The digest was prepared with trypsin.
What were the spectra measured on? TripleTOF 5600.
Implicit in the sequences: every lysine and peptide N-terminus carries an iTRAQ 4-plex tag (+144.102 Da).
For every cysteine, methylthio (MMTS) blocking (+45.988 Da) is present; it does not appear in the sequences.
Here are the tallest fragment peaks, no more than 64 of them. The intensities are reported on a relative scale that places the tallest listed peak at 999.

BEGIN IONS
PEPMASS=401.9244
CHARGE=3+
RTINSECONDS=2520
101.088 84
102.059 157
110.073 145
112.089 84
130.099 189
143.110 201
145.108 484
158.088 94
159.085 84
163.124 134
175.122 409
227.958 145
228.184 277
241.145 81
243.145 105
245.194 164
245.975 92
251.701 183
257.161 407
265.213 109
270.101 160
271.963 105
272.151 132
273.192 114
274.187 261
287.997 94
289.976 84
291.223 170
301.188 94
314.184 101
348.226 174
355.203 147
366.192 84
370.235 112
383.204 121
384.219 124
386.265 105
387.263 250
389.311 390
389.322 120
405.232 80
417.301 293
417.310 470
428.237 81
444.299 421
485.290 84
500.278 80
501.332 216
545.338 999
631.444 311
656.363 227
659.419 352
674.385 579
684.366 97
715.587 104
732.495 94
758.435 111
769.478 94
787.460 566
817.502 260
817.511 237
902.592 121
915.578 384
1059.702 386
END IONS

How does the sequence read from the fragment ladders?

The 3+ precursor ion, m/z 401.9244, has neutral mass 1202.751 Da.

y series from the C-terminal end, starting value H2O + H+ (19.018):
y1 175.122: +156.104 = R
y2 274.187: +99.065 = V
y4 444.299: +170.112 = perhaps A + V, or G + L/I (order unknown)
y5 545.338: +101.039 = T
y6 674.385: +129.047 = E
y7 787.460: +113.075 = L/I
End of the y ladder to MH+: 416.30 = K(+144.10) with the terminal +144.10

Starting from a proton (1.007), the b series reads from the N-terminus:
b1 417.310: +416.303 = K(+144.10) with the terminal +144.10
b ion 817.502: +400.192 = a gap that this step does not resolve
Spacing between the final b ion and MH+ minus water: 368.25 = a gap that this step does not resolve

Joining the ladders at b 817.502 and y 444.299: 57.04 = G
Joining the ladders at b 817.502 and y 274.187: 113.08 = L/I

KIETGIVR is the matched peptide, and its calculated mass is 1202.759 Da. Note that the steps do not separate L from I.

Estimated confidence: 99%
Assigned peaks: 145.108 is cleaved tag, 175.122 is y1, 257.161 is y2-NH3, 274.187 is y2, 389.311 is a1, 417.310 is b1, 444.299 is y4, 545.338 is y5, 631.444 is a3, 656.363 is y6-H2O, 674.385 is y6, 787.460 is y7, 817.502 is b5